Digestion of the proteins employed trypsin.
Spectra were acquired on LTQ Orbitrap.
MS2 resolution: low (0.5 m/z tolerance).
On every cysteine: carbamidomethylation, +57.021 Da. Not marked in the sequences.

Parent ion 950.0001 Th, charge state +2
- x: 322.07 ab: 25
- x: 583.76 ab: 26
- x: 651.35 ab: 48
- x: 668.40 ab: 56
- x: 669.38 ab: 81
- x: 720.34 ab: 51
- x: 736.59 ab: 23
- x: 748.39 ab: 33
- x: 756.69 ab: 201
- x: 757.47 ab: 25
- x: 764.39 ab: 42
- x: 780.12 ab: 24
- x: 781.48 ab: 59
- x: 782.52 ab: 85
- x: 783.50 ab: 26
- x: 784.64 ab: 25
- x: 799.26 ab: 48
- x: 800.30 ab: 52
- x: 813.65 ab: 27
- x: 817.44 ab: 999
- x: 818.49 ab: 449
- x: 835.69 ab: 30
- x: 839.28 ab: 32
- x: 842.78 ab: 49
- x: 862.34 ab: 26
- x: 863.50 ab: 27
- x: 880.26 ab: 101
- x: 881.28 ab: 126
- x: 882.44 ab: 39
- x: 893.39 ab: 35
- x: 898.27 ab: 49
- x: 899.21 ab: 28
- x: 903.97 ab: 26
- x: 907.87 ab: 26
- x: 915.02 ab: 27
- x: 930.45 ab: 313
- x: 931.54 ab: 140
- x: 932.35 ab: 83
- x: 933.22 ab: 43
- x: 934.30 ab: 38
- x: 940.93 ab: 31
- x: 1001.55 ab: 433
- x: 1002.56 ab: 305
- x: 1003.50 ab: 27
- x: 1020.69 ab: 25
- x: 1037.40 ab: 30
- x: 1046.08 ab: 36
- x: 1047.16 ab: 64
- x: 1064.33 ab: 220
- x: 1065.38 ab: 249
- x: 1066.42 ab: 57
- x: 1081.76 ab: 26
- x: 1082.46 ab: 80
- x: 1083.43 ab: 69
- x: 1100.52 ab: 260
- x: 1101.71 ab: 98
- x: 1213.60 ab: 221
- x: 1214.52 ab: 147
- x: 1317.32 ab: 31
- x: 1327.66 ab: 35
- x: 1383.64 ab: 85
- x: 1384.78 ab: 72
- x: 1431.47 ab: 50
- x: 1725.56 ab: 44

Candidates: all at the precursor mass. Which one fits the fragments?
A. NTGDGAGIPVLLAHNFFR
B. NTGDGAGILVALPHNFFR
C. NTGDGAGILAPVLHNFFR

B: NTGDGAGILVALPHNFFR. The number of matched b and y ions is 11 for A, 16 for B and 13 for C.

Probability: 99%
Fragment annotation: 817.44 = y6+, 818.49 = y6+ 13C, 1001.55 = y8+, 930.45 = y7+, 1002.56 = y8+ 13C, 1100.52 = y9+, 1065.38 = b12-NH3+, 1213.60 = y10+, 1064.33 = b12-H2O+, 756.69 = y14++, 1214.52 = y10+ 13C, 931.54 = y7+ 13C, 881.28 = b10-NH3+, 880.26 = b10-H2O+, 1101.71 = y9+ 13C, 1383.64 = y12+, 669.38 = b8-NH3+, 1082.46 = b12+, 1384.78 = y12+ 13C, 1066.42 = b12-NH3+ 13C, 668.40 = b8-H2O+, 800.30 = y6-NH3+, 720.34 = y5+, 898.27 = b10+, 882.44 = b10-NH3+ 13C, 940.93 = parent-H2O++, 899.21 = b10+ 13C, 322.07 = y2+